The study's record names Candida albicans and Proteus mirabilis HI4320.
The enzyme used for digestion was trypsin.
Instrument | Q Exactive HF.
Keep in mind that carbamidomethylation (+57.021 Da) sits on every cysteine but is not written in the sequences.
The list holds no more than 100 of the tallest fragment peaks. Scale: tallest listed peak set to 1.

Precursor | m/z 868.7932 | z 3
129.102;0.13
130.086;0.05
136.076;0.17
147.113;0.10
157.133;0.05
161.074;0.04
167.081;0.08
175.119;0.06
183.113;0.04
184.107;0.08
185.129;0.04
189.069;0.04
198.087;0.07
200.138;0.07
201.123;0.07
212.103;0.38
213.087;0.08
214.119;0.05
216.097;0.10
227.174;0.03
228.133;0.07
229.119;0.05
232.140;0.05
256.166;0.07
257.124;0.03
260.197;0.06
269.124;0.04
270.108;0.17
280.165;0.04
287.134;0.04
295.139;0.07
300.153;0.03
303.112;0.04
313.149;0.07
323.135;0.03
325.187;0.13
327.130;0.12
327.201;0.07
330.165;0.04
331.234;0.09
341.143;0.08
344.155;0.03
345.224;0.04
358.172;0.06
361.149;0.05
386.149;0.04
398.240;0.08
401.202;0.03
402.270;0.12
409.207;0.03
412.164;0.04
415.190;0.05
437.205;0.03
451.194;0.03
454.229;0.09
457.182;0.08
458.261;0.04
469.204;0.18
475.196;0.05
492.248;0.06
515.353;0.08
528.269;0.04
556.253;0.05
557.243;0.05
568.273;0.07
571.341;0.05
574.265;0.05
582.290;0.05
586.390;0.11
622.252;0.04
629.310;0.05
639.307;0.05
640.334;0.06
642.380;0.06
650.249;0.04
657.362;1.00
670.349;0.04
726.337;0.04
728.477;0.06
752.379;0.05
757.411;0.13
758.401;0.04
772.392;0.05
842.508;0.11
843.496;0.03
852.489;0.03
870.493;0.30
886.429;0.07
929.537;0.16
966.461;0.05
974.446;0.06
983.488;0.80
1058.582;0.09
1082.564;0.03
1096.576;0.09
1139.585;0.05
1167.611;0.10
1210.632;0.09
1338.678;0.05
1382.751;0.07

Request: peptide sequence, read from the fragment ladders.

Precursor m/z 868.7932 at 3+ works out to 2603.358 Da neutral mass.

y ladder as read from the C-terminus, with water plus a proton (19.018) as the base:
y1 175.119: +156.101 = R
y2 232.140: +57.021 = G
y3 345.224: +113.084 = L/I
y(n) 657.362: +312.138 = a gap, not read here
y(n) 772.392: +115.030 = D
y(n) 886.429: +114.037 = N
y(n) 983.488: +97.059 = P
y(n) 1096.576: +113.088 = L/I
y(n) 1167.611: +71.035 = A
Gap between the last y ion and the whole peptide (MH+): 1436.75 = a gap, not read here

b ladder, read from the N-terminal end, beginning with a proton (1.007):
b(n) 458.261: +457.254 = a gap, not read here
b(n) 571.341: +113.080 = L/I
b(n) 642.380: +71.039 = A
b(n) 757.411: +115.031 = D
b(n) 870.493: +113.082 = L/I
b(n) 1082.564: +212.071 = a gap that could be D + P
b(n) 1139.585: +57.021 = G
b(n) 1210.632: +71.047 = A
b(n) 1338.678: +128.046 = Q

Joining the ladders at b 1338.678 and y 1167.611: 99.08 = V

The steps fix (457.254 Da)LADL(212.071 Da)GAQVALPND(312.138 Da)LGR, where a mass stands for residues that they leave open. I and L are not distinguished.

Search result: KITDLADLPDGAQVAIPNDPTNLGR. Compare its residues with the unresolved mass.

KITD accounts for the 457.254 gap (calc. 457.254).
PD accounts for the 212.071 gap (calc. 212.080).
PTN accounts for the 312.138 gap (calc. 312.143).
Peptide mass: 2603.355 Da (calculated).

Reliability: 0.99
Annotation: 175.119 -> y1, 232.140 -> y2, 257.124 -> int(GAQ), 270.108 -> int(PDG), 295.139 -> int(PTN-H2O), 300.153 -> int(DLA), 313.149 -> int(PTN), 325.187 -> int(IPN), 327.130 -> int(PND), 330.165 -> int(ITD), 341.143 -> int(PDGA), 345.224 -> y3, 401.202 -> int(TDLA), 458.261 -> b4, 469.204 -> int(PDGAQ), 492.248 -> y9²⁺, 568.273 -> int(PDGAQV), 571.341 -> b5, 640.334 -> y6-NH3, 642.380 -> b6, 657.362 -> y6, 757.411 -> b7, 772.392 -> y7, 852.489 -> b8-H2O, 870.493 -> b8, 886.429 -> y8, 966.461 -> y9-NH3, 983.488 -> y9, 1082.564 -> b10, 1096.576 -> y10, 1139.585 -> b11, 1167.611 -> y11, 1210.632 -> b12, 1338.678 -> b13
Looks chimeric with: GMNTAVGDEGGYAPNLESNAAALAAIK (3+), giving 147.113 -> y1, 189.069 -> b2, 260.197 -> y2, 303.112 -> b3, 331.234 -> y3, 402.270 -> y4, 475.196 -> b5, 515.353 -> y5, 574.265 -> b6, 586.390 -> y6, 842.508 -> y9, 929.537 -> y10, 1058.582 -> y11